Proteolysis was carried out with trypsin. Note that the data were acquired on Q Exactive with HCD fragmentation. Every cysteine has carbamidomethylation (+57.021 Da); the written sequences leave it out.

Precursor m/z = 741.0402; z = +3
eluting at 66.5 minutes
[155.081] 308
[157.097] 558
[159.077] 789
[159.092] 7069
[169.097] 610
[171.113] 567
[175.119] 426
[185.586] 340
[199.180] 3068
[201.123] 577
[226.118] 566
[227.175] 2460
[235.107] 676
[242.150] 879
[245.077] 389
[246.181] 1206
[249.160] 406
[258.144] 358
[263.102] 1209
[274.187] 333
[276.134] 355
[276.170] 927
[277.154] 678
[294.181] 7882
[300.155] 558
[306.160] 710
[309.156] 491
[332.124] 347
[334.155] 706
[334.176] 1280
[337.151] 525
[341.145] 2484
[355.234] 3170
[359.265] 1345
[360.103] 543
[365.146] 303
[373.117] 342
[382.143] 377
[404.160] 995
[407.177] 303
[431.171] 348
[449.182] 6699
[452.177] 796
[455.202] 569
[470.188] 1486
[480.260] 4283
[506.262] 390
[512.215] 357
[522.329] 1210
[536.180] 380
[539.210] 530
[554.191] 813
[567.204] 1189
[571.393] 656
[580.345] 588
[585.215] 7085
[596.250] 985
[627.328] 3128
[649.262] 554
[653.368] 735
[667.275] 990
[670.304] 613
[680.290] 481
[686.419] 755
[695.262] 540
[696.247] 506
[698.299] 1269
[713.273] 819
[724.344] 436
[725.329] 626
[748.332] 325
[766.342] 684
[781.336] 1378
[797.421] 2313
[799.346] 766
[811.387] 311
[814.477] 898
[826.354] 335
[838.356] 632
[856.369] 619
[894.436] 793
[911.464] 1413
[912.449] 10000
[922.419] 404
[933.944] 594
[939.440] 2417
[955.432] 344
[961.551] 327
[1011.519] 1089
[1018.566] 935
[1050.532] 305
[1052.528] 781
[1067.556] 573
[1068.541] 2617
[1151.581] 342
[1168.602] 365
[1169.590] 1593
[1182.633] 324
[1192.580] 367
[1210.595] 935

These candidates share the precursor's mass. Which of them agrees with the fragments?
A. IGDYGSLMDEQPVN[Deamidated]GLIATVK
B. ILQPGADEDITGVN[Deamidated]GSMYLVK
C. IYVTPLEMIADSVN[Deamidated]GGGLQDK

ILQPGADEDITGVN[Deamidated]GSMYLVK, choice B.

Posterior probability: 0.98
Fragment ions: {"912.45": "y8+", "585.22": "int(PGADED)", "355.23": "b3+", "199.18": "a2+", "1068.54": "y10+", "341.15": "int(PGAD)", "227.18": "b2+", "939.44": "b9+", "797.42": "y7+", "1169.59": "y11+", "470.19": "int(PGADE)", "359.27": "y3+", "522.33": "y4+", "246.18": "y2+", "1011.52": "y9+", "1210.60": "b12+", "894.44": "y8-H2O+", "1052.53": "b10+", "653.37": "y5+", "933.94": "y18++", "580.35": "b6+", "226.12": "int(PGA)", "360.10": "int(DED)", "922.42": "b9-NH3+", "506.26": "y9++", "382.14": "int(SMY)", "1192.58": "b12-H2O+", "258.14": "int(TGV)", "1151.58": "y11-H2O+", "1050.53": "y10-H2O+"}